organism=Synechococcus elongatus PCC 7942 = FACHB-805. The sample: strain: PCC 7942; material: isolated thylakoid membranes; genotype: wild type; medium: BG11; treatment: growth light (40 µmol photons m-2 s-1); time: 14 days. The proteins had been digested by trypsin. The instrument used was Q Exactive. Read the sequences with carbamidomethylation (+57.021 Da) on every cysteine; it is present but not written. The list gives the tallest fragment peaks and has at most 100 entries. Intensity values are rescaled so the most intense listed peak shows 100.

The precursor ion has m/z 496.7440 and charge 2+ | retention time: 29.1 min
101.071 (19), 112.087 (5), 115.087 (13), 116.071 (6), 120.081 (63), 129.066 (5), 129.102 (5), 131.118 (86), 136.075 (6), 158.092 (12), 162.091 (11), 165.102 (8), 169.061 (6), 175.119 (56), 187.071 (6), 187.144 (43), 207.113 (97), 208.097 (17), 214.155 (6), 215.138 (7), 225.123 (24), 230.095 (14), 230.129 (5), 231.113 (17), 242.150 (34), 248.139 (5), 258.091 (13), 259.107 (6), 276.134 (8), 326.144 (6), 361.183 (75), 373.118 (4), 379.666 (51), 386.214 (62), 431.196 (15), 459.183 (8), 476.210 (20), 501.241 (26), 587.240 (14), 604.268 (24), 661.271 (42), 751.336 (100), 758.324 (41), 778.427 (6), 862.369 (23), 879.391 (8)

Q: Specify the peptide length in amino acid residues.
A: Its length is 8 residues.

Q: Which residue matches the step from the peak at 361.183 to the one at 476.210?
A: That is a gap of 115.027, so it matches aspartate (D) (residue mass 115.027).

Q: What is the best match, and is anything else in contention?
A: LQFQDGER
Confidence: almost certain

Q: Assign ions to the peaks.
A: y1 = 175.119, y3 = 361.183, y4 = 476.210, y5 = 604.268, y6 = 751.336, y7 = 879.391, b2 = 242.150, y1-NH3 = 158.092, y4-NH3 = 459.183, y4-NH3++ = 230.095, y5-NH3 = 587.240, y7-NH3 = 862.369, y7-H2O++ = 431.196, b2-NH3 = 225.123, a2 = 214.155, internal GE-H2O = 169.061, internal GE = 187.071, internal QF-CO = 248.139, internal QF = 276.134, immonium Q = 101.071, immonium R-NH3 = 112.087, immonium F = 120.081

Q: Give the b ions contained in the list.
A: b2.